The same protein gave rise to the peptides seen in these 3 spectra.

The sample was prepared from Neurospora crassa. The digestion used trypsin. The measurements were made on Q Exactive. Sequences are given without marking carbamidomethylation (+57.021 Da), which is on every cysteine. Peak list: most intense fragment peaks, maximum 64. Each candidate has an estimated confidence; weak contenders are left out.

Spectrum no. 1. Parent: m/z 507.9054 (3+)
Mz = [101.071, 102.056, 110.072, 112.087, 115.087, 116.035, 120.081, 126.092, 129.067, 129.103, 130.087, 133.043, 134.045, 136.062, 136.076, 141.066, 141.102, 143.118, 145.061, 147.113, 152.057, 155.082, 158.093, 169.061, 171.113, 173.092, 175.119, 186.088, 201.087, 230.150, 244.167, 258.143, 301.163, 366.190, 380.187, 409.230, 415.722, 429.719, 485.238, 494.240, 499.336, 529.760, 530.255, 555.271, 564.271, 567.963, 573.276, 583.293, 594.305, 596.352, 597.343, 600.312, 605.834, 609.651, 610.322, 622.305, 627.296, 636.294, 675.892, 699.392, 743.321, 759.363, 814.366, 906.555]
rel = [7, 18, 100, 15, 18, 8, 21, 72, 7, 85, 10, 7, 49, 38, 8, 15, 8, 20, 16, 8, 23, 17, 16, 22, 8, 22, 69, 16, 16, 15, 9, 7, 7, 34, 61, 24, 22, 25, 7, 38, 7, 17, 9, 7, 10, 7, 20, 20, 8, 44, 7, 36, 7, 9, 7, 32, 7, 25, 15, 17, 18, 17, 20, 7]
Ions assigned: 110.072 (Imm-H), 380.187 (b7++), 134.045 (y1+), 494.240 (b9++), 622.305 (b6+), 429.719 (b8++), 636.294 (b13-H2O++), 573.276 (b11++), 102.056 (Imm-E), 529.760 (b10++), 759.363 (b7+), 145.061 (b2+), 112.087 (Imm-R-NH3), 564.271 (b11-H2O++), 116.035 (y1-H2O+), 301.163 (b3+)
Proposed sequence: GSRPSHHVEASGSVD
Reliability: very strong, 99%

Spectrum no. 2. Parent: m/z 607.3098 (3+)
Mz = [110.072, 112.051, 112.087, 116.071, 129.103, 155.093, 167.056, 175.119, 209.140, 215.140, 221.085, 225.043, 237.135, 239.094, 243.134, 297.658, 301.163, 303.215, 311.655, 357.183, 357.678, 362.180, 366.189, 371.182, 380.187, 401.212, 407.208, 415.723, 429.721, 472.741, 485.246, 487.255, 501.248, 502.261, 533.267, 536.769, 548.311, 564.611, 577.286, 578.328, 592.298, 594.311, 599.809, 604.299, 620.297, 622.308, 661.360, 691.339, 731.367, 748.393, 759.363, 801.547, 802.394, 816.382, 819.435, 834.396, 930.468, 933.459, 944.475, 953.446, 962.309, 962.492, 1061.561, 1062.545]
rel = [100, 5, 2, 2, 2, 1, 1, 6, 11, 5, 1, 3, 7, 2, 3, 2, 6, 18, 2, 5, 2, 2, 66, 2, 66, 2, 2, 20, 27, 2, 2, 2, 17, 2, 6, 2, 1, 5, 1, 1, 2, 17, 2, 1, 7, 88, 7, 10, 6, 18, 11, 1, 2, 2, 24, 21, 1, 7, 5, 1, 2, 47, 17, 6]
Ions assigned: 110.072 (Imm-H), 622.308 (b6+), 366.189 (y7-NH3++), 380.187 (b7++), 962.492 (y9+), 429.721 (b8++), 819.435 (y8+), 303.215 (y2+), 748.393 (y7+), 1061.561 (y10+), 501.248 (b9++), 594.311 (a6+), 759.363 (b7+), 209.140 (internal HV-CO), 237.135 (internal HV), 661.360 (y6+), 301.163 (b3+), 731.367 (y7-NH3+), 944.475 (y9-H2O+), 215.140 (internal VE[+14.0157]-CO), 243.134 (internal VE[+14.0157]), 536.769 (b10++), 599.809 (y11++), 371.182 (b7-H2O++), 485.246 (b5+), 129.103 (y1-H2O+), 311.655 (b6++), 401.212 (y3-NH3+), 472.741 (y9-H2O++), 112.087 (Imm-R-NH3), 604.299 (b6-H2O+)
Proposed sequence: GSRPSHHVE[+14.0157]ASGSVDRK
Reliability: strong, 90%

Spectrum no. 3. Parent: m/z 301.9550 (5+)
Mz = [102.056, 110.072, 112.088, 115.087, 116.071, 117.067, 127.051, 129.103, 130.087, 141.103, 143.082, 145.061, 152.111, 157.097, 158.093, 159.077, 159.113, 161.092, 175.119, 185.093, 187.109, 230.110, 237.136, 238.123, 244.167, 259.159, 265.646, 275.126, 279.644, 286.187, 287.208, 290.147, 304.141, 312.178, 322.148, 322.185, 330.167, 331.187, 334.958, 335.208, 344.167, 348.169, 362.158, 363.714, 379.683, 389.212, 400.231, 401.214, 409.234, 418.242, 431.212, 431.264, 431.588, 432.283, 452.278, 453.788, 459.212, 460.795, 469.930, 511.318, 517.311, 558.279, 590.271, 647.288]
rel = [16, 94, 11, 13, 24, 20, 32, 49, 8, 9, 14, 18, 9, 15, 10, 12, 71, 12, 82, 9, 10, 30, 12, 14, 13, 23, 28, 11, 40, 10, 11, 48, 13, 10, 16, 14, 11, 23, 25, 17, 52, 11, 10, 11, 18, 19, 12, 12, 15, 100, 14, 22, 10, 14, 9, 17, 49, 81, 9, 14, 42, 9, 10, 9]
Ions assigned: 418.242 (y3+), 110.072 (Imm-H), 159.113 (internal SV-CO), 344.167 (b6++), 129.103 (y1-H2O+), 459.212 (b4+), 517.311 (y4+), 279.644 (b5++), 127.051 (internal SG-H2O), 230.110 (b4++), 331.187 (y6++), 259.159 (y4++), 117.067 (internal SG-CO), 379.683 (b7++), 145.061 (internal SG), 322.148 (b3+), 102.056 (Imm-E), 157.097 (a2+), 322.185 (y6-H2O++), 304.141 (b3-H2O+), 237.136 (internal HV), 159.077 (internal AS), 401.214 (y3-NH3+), 400.231 (y3-H2O+), 112.088 (Imm-R-NH3), 275.126 (internal HH), 187.109 (internal SV), 362.158 (internal SHH), 286.187 (y2-NH3+), 152.111 (y2++), 558.279 (b5+), 185.093 (b2+), 130.087 (y1-NH3+)
Proposed sequence: PSHHVEASGSVDRK
Reliability: very strong, 99%

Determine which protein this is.
40S ribosomal protein S19 (NCU07826, Q7SBD8).

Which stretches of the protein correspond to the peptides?
GSRPSHHVEASGSVD (87-101), GSRPSHHVEASGSVDRK (87-103), PSHHVEASGSVDRK (90-103).

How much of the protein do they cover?
17 of 149 amino acid residues (11%).